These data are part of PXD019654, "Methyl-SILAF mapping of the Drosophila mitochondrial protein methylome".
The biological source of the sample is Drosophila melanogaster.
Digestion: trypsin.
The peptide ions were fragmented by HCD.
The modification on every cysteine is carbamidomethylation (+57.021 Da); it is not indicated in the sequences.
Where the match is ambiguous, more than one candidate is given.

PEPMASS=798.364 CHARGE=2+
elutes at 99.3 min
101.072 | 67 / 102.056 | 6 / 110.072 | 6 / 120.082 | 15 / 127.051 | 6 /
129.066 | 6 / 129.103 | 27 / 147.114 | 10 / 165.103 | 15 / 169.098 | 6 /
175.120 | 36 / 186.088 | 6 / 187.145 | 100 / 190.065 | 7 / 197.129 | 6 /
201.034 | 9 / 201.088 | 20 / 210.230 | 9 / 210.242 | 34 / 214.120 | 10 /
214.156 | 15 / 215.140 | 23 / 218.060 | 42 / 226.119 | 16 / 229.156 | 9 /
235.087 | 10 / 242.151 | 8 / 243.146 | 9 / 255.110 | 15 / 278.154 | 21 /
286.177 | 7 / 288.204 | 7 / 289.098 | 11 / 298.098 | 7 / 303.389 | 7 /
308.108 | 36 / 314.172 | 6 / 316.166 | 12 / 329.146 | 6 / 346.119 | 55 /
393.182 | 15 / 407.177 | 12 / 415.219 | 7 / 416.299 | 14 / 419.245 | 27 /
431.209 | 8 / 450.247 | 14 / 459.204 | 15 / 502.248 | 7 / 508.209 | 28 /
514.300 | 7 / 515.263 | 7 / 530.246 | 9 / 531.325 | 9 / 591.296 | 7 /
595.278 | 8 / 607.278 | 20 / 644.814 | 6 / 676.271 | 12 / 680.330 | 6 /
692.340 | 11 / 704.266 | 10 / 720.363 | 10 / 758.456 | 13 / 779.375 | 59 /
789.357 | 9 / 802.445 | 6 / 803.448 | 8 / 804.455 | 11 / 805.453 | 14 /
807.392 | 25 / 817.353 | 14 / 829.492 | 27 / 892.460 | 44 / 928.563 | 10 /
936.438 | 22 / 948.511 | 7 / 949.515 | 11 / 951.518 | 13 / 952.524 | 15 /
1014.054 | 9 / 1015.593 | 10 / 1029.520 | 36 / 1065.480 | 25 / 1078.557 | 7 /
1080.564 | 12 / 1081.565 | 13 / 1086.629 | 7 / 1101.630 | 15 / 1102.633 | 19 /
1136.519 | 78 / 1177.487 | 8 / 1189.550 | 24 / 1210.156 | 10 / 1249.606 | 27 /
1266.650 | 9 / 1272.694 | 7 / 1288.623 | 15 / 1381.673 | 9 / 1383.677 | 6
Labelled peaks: 779.375: y7, 892.460: y8, 1029.520: y9, 308.108: b2, 175.120: y1, 419.245: y3, 1189.550: y10, 1288.623: y11, 120.082: imm. F, 817.353: b6, 676.271: a5, 407.177: b3, 692.340: y6, 704.266: b5, 789.357: precursor-H2O²⁺, 595.278: y10²⁺, 1177.487: b10, 288.204: y2, 591.296: y5, 515.263: y9²⁺, 110.072: imm. H, 644.814: y11²⁺
Peptide: FCVCHLSTGDMLR
Estimated confidence: 99%
Monoisotopic mass: 1594.7054 Da
Matched intensity: 25%
Residues the ladder does not order: F1-C2, G9-D10